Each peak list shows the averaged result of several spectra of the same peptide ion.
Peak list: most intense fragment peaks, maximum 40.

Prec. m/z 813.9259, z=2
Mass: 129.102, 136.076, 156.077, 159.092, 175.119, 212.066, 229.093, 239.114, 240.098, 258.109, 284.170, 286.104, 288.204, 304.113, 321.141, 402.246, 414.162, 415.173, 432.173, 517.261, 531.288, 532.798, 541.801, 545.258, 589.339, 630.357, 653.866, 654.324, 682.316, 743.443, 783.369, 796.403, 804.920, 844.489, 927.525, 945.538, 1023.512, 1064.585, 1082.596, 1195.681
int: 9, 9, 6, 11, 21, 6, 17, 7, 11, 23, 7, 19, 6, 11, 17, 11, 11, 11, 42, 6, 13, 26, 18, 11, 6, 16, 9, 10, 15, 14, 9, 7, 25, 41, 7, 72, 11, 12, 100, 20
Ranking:
- SSEQIHTTLVENLR, 0.99
Modifications: none
Bonds covered: 11 of 13
Order taken from the database: S1-E3
Interpreted peaks: 175.119 [y1] | 239.114 [HT internal] | 240.098 [EQ-H2O internal] | 258.109 [EQ internal] | 286.104 [b3-H2O] | 288.204 [y2] | 304.113 [b3] | 402.246 [y3] | 414.162 [b4-H2O] | 432.173 [b4] | 517.261 [a5] | 531.288 [y4] | 532.798 [y9-H2O²⁺] | 541.801 [y9²⁺] | 545.258 [b5] | 589.339 [y10-H2O²⁺] | 630.357 [y5] | 653.866 [y11-NH3²⁺] | 654.324 [a6] | 682.316 [b6] | 743.443 [y6] | 783.369 [b7] | 804.920 [precursor-H2O²⁺] | 844.489 [y7] | 927.525 [y8-H2O] | 945.538 [y8] | 1064.585 [y9-H2O] | 1082.596 [y9] | 1195.681 [y10]

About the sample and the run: The material is from Escherichia coli. The experiment used HCD for fragmentation.